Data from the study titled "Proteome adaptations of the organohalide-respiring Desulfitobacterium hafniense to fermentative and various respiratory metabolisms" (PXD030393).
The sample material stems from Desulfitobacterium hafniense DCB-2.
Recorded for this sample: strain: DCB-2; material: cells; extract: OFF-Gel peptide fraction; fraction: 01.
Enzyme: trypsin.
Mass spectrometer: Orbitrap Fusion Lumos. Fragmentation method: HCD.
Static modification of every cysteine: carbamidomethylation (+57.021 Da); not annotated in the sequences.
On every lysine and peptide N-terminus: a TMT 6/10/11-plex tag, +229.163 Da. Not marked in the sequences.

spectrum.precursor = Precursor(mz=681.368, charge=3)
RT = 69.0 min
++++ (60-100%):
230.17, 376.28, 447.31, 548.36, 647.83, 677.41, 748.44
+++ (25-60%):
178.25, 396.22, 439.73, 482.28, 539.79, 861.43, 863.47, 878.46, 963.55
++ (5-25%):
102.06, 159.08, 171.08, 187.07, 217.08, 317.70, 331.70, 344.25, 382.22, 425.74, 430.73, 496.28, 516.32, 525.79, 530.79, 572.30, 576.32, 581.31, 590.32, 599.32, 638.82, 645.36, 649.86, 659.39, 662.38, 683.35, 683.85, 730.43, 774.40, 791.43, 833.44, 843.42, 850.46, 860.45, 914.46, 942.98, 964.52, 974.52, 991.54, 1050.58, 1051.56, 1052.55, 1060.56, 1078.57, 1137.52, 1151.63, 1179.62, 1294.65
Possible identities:
#1 RFEESLSTDAETAK (confidence 0.99)
Mods: only the fixed ones
Calculated monoisotopic mass: 2041.0733 Da
Matched intensity: 82%
Backbone bonds with an ion: 11 of 13
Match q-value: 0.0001
From protein: Small ribosomal subunit protein bS20 (rpsT, B8FUQ0)
Protein positions: 34-47
Species: Desulfitobacterium hafniense
Order not fixed by the main ion series: R1-E3
Assignments:
ion	m/z
imm E	102.06
internal DA-CO	159.08
internal DA	187.07
internal ES	217.08
cleaved tag	230.17
b3²⁺	331.70
y1	376.28
b4²⁺	396.22
b5-H2O²⁺	430.73
b5²⁺	439.73
y2	447.31
b6²⁺	496.28
b2-NH3	516.32
b7-H2O²⁺	530.79
b7²⁺	539.79
y3	548.36
b8-H2O²⁺	581.31
b8²⁺	590.32
b9-H2O²⁺	638.82
b3-NH3	645.36
b9²⁺	647.83
y4-H2O	659.39
b3	662.38
y4	677.41
b10²⁺	683.35
b10²⁺ M+1	683.85
y5-H2O	730.43
y5	748.44
b4-NH3	774.40
b4	791.43
a5	850.46
b5-H2O	860.45
b5-NH3	861.43
y6	863.47
b5	878.46
a6	963.55
y7	964.52
b6-NH3	974.52
b6	991.54
a7	1050.58
b7-H2O	1060.56
b7	1078.57
a8	1151.63
b8	1179.62
b9	1294.65